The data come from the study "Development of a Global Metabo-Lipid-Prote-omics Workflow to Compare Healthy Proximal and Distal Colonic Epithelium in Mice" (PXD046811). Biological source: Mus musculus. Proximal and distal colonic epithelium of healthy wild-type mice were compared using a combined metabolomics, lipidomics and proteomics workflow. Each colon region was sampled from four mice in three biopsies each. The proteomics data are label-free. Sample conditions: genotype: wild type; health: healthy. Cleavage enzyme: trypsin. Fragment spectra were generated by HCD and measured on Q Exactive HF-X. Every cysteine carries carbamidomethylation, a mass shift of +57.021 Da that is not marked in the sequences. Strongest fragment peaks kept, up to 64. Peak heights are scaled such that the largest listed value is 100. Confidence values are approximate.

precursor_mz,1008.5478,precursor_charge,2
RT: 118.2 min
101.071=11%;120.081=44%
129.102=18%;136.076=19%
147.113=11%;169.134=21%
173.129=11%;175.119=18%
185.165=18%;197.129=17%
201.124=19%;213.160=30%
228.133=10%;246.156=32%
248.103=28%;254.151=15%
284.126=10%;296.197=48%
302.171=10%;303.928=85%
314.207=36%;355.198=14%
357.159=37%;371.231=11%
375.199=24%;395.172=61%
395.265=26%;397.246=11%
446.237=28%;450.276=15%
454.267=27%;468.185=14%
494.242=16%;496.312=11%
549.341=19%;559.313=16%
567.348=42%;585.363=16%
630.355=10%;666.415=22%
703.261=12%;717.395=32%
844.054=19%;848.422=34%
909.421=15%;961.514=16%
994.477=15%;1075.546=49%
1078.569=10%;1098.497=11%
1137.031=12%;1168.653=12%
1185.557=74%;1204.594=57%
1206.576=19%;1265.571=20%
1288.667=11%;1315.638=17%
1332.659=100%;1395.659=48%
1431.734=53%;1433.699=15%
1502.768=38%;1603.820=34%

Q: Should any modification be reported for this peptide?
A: None to report.

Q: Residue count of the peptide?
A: 19 residues in total.

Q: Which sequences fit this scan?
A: VLTVTAVQENLMSALAEAR (almost certain, 99%)

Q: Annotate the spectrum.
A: y1 = 175.119; y2 = 246.156; y3 = 375.199; y4 = 446.237; y5 = 559.313; y6 = 630.355; y7 = 717.395; y8 = 848.422; y9 = 961.514; y10 = 1075.546; y11 = 1204.594; y12 = 1332.659; y13 = 1431.734; y14 = 1502.768; y15 = 1603.820; b2 = 213.160; b3 = 314.207; b6 = 585.363; b11 = 1168.653; y12-NH3 = 1315.638; b3-H2O = 296.197; b4-H2O = 395.265; b5-H2O = 496.312; b6-H2O = 567.348; b7-H2O = 666.415; a2 = 185.165; internal TV-CO = 173.129; internal TV = 201.124; internal VQ = 228.133; internal TVT = 302.171; internal VTAV = 371.231; immonium Q = 101.071

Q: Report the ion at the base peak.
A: m/z 1332.659 is assigned as y12, that is, the last 12 residues (QENLMSALAEAR), charge 1+.

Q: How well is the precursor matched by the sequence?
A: Calculation gives m/z 1008.5433, hence an error of +4.4 ppm.

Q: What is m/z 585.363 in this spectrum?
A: For m/z 585.363, the assignment is b6: the first 6 residues (VLTVTA), charge 1+.